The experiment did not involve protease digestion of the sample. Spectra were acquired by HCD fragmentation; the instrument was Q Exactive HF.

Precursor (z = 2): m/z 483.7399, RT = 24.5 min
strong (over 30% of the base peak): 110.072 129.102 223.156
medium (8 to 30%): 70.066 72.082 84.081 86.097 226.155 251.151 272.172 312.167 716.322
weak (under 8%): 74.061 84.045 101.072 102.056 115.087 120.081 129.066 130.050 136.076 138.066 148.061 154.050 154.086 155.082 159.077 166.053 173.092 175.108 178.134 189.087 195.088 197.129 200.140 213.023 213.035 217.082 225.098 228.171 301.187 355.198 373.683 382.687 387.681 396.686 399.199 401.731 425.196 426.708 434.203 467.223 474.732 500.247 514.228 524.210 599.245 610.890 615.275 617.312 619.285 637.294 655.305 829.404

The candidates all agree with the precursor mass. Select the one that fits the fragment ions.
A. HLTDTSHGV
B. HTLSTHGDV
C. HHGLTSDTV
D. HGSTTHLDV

HLTDTSHGV, candidate A.

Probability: 0.99
Peak identities: 72.08 [Imm-V]; 74.06 [Imm-T]; 86.10 [Imm-L/I]; 110.07 [Imm-H]; 175.11 [y2]; 189.09 [int. TS]; 195.09 [int. HG]; 217.08 [int. TD]; 223.16 [a2]; 225.10 [int. SH]; 251.15 [b2]; 312.17 [y3]; 387.68 [b7-H2O^2]; 396.69 [b7^2]; 399.20 [y4]; 425.20 [b8^2]; 467.22 [b4]; 474.73 [prec-H2O^2]; 500.25 [y5]; 615.28 [y6]; 637.29 [b6-H2O]; 655.31 [b6]; 716.32 [y7]; 829.40 [y8]